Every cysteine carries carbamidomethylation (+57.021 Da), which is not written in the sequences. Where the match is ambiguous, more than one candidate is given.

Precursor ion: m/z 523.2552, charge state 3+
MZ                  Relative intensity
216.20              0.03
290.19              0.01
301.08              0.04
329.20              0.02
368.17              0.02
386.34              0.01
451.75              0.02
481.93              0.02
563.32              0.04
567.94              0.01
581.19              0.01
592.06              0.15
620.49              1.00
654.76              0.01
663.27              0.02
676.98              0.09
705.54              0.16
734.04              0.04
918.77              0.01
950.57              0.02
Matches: {"TGGIGGYSAAGTREDR": 0.99}
PTMs: none; Formula: C63H102N22O25; Error: +3.3 ppm; Bonds covered: 7 of 15; Neutral mass: 1566.744 Da; Order not fixed by the main ion series: S8-R16
Peaks accounted for: 216.20 = b3; 481.93 = y9 2+; 563.32 = y10 2+; 592.06 = y11 2+; 620.49 = y12 2+; 676.98 = y13 2+; 705.54 = y14 2+; 734.04 = y15 2+

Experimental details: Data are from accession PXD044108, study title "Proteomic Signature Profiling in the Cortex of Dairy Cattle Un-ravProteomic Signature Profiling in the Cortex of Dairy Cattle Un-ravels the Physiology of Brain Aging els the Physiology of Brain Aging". The sample analysed here came from Bos taurus. Sample conditions: material: brain cortex; health: healthy; treatment: adult (7-12 years). Proteins were proteolysed with trypsin. Instrument: LTQ Orbitrap, CID. Expect fragment mass errors of up to 0.5 m/z.